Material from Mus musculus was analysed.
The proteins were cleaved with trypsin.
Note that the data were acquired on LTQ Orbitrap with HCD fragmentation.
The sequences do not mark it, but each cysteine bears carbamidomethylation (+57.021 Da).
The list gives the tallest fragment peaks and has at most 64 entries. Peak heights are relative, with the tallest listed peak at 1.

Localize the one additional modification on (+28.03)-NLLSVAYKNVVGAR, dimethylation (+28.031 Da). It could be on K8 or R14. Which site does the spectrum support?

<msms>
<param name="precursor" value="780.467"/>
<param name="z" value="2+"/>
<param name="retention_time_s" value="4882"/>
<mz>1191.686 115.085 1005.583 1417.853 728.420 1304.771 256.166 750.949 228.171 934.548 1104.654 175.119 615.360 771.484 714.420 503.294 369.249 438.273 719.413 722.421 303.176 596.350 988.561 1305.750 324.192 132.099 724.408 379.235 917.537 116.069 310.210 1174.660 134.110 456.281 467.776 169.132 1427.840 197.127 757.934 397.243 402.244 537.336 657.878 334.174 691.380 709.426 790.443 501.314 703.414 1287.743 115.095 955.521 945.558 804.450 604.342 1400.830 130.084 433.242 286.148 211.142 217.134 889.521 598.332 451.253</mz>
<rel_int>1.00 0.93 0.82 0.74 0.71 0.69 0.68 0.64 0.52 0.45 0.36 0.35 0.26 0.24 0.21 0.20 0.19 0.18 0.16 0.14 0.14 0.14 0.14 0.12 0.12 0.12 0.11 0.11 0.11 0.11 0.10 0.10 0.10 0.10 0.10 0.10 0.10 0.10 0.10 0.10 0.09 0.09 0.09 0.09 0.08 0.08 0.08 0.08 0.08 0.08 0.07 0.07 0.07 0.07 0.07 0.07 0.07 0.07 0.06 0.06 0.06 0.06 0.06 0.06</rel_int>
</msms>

The modified residue is K8: (+28.03)-NLLSVAYK(+28.03)NVVGAR. For y1 at 175.119, y3 at 303.176 and y4 at 402.244, K8 gives a match and placement on R14 gives none.

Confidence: strong
Peak assignments: 175.12 is y1; 303.18 is y3; 402.24 is y4; 501.31 is y5; 615.36 is y6; 771.48 is y7; 934.55 is y8; 467.78 is y8 2+; 1005.58 is y9; 503.29 is y9 2+; 1104.65 is y10; 1191.69 is y11; 596.35 is y11 2+; 1304.77 is y12; 1417.85 is y13; 709.43 is y13 2+; 256.17 is b2; 369.25 is b3; 456.28 is b4; 286.15 is y3-NH3; 598.33 is y6-NH3; 988.56 is y9-NH3; 1174.66 is y11-NH3; 1287.74 is y12-NH3; 1400.83 is y13-NH3; 438.27 is b4-H2O; 537.34 is b5-H2O; 115.09 is a1; 228.17 is a2; 334.17 is int. VAY